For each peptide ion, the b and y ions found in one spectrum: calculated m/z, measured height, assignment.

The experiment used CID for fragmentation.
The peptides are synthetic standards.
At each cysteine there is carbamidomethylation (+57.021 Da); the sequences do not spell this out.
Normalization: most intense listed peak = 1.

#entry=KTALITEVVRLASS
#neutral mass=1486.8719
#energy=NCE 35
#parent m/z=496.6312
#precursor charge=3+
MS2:
151.097;0.001 [b3 2+]
193.082;0.147 [y2]
230.150;0.001 [b2]
264.119;0.007 [y3]
264.181;0.007 [b5 2+]
267.156;0.002 [y5 2+]
301.187;0.002 [b3]
314.705;0.011 [b6 2+]
316.690;0.009 [y6 2+]
366.224;0.020 [y7 2+]
377.203;0.019 [y4]
379.226;0.026 [b7 2+]
428.761;0.069 [b8 2+]
430.745;0.011 [y8 2+]
478.295;0.182 [b9 2+]
481.269;0.021 [y9 2+]
527.355;0.040 [b5]
533.304;0.034 [y5]
556.345;0.072 [b10 2+]
612.887;0.122 [b11 2+]
628.403;0.016 [b6]
632.373;0.066 [y6]
648.406;1.000 [b12 2+]
680.396;0.009 [y13 2+]
691.922;0.310 [b13 2+]
731.441;0.019 [y7]
757.445;0.063 [b7]
856.514;0.017 [b8]
860.484;0.004 [y8]
955.582;0.001 [b9]
961.531;0.001 [y9]
1111.683;0.001 [b10]

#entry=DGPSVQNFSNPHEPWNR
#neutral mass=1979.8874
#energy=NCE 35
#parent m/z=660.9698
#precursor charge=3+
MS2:
238.124;0.002 [y3 2+]
270.108;0.008 [b3]
286.651;0.001 [y4 2+]
289.162;0.002 [y2]
351.172;0.002 [y5 2+]
357.140;0.013 [b4]
456.209;0.050 [b5]
468.228;0.094 [y7 2+]
475.241;0.002 [y3]
525.249;0.084 [y8 2+]
568.765;0.096 [y9 2+]
572.294;0.083 [y4]
584.267;0.028 [b6]
640.786;0.010 [b12 2+]
642.299;0.100 [y10 2+]
698.310;0.007 [b7]
699.321;0.277 [y11 2+]
701.337;0.031 [y5]
705.308;0.017 [b13 2+]
753.834;0.003 [b14 2+]
763.350;1.000 [y12 2+]
812.884;0.235 [y13 2+]
838.395;0.009 [y6]
845.379;0.013 [b8]
856.400;0.118 [y14 2+]
903.895;0.002 [b16 2+]
904.927;0.038 [y15 2+]
932.411;0.016 [b9]
933.438;0.015 [y16 2+]
935.448;0.022 [y7]
1046.454;0.013 [b10]
1049.491;0.004 [y8]
1136.523;0.003 [y9]
1143.506;0.001 [b11]
1280.565;0.001 [b12]
1283.592;0.001 [y10]
1397.635;0.001 [y11]
1525.693;0.001 [y12]

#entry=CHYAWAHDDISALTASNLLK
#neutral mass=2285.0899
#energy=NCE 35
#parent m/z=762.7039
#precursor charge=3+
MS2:
231.084;0.013 [b3 2+]
244.166;0.038 [y4 2+]
260.197;0.057 [y2]
298.097;0.105 [b2]
323.200;0.023 [y6 2+]
373.281;0.113 [y3]
395.160;0.033 [b6 2+]
430.266;0.062 [y8 2+]
461.160;0.078 [b3]
463.690;0.095 [b7 2+]
487.324;0.186 [y4]
509.301;0.027 [y10 2+]
521.203;0.117 [b8 2+]
532.197;0.036 [b4]
574.356;0.299 [y5]
578.717;0.462 [b9 2+]
623.356;0.047 [y12 2+]
635.259;0.469 [b10 2+]
645.393;0.461 [y6]
678.775;0.478 [b11 2+]
680.870;0.146 [y13 2+]
714.294;0.729 [b12 2+]
718.277;0.284 [b5]
746.441;1.000 [y7]
749.399;0.209 [y14 2+]
770.836;0.170 [b13 2+]
784.918;0.114 [y15 2+]
789.314;0.106 [b6]
821.359;0.324 [b14 2+]
856.878;0.102 [b15 2+]
859.525;0.617 [y8]
877.957;0.120 [y16 2+]
900.394;0.182 [b16 2+]
913.476;0.199 [y17 2+]
926.373;0.057 [b7]
930.562;0.333 [y9]
957.415;0.104 [b17 2+]
995.007;0.477 [y18 2+]
1013.957;0.167 [b18 2+]
1017.594;0.767 [y10]
1041.400;0.032 [b8]
1063.537;0.051 [y19 2+]
1070.500;0.324 [b19 2+]
1130.678;0.169 [y11]
1156.427;0.085 [b9]
1245.705;0.150 [y12]
1269.511;0.030 [b10]
1360.732;0.105 [y13]
1427.580;0.029 [b12]
1540.664;0.004 [b13]

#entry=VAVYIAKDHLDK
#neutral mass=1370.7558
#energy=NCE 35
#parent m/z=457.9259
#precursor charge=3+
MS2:
147.113;0.005 [y1]
171.113;0.076 [b2]
256.645;0.006 [y4 2+]
262.140;0.005 [y2]
270.181;0.018 [b3]
314.158;0.003 [y5 2+]
373.234;0.001 [b7 2+]
375.224;0.006 [y3]
378.206;0.004 [y6 2+]
413.725;0.023 [y7 2+]
430.747;0.003 [b8 2+]
433.245;0.007 [b4]
470.267;0.049 [y8 2+]
499.277;0.003 [b9 2+]
512.283;0.014 [y4]
546.329;0.004 [b5]
551.798;0.269 [y9 2+]
555.819;0.003 [b10 2+]
601.332;1.000 [y10 2+]
613.332;0.030 [b11 2+]
617.366;0.002 [b6]
627.310;0.029 [y5]
636.851;0.511 [y11 2+]
745.461;0.001 [b7]
755.405;0.005 [y6]
826.442;0.008 [y7]
860.488;0.002 [b8]
939.526;0.005 [y8]
997.547;0.001 [b9]
1102.589;0.001 [y9]
1110.631;0.001 [b10]

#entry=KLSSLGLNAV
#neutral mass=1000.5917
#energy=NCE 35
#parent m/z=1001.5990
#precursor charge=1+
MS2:
303.166;0.004 [y3]
329.218;0.012 [b3]
416.250;0.011 [y4]
473.272;0.020 [y5]
529.334;0.227 [b5]
586.356;0.120 [y6]
673.388;0.038 [y7]
699.440;0.569 [b7]
760.420;0.084 [y8]
813.483;0.402 [b8]
873.504;0.069 [y9]
884.520;1.000 [b9]

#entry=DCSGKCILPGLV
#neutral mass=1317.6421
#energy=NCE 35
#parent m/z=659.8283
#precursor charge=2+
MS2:
231.170;0.019 [y2]
276.065;0.010 [b2]
288.192;0.006 [y3]
354.626;0.001 [b6 2+]
363.097;0.004 [b3]
385.245;0.690 [y4]
411.168;0.014 [b7 2+]
420.118;0.003 [b4]
450.273;0.002 [y8 2+]
467.710;0.006 [b8 2+]
498.329;0.094 [y5]
516.236;0.027 [b9 2+]
522.299;0.004 [y10 2+]
544.747;0.059 [b10 2+]
548.213;0.015 [b5]
601.289;0.752 [b11 2+]
611.413;0.009 [y6]
708.244;0.005 [b6]
771.443;0.010 [y7]
821.328;0.103 [b7]
899.538;0.006 [y8]
934.412;1.000 [b8]
956.560;0.013 [y9]
1031.465;0.003 [b9]
1043.592;0.028 [y10]
1088.486;0.025 [b10]
1201.570;0.003 [b11]
1203.622;0.001 [y11]